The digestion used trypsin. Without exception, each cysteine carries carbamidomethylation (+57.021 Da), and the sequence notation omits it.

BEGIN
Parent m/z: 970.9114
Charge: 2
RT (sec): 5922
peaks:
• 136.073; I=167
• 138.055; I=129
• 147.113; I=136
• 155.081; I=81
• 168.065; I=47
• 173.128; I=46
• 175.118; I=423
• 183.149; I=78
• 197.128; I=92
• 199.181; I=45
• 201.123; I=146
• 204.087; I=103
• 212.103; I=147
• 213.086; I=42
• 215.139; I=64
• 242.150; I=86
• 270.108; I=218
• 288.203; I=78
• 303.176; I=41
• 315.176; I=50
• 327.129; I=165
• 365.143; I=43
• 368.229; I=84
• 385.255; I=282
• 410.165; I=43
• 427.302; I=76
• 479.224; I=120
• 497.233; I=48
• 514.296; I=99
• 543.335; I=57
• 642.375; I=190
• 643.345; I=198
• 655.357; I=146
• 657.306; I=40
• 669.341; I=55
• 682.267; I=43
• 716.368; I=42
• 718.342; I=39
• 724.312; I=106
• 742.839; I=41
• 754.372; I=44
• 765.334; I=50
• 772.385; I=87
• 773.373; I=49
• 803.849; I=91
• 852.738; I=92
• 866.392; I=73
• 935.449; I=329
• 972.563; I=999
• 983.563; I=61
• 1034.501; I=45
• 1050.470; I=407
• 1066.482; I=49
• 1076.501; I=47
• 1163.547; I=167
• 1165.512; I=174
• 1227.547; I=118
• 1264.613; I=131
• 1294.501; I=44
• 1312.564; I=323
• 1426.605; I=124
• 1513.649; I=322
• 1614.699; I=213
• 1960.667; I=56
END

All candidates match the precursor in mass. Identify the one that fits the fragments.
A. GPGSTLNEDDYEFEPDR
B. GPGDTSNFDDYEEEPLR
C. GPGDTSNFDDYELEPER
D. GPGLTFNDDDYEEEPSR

Selected: B, GPGDTSNFDDYEEEPLR.

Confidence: almost certain, 99%
Fragment ions:
175.118 y1
1050.470 y8
935.449 y7
1312.564 y10
1513.649 y12
385.255 y3
270.108 PGD internal
1614.699 y13
643.345 y5
1165.512 y9
136.073 imm. Y
327.129 b4
212.103 b3
1426.605 y11
514.296 y4
772.385 y6
368.229 y3-NH3
155.081 b2
288.203 y2
754.372 y6-H2O
410.165 b5-H2O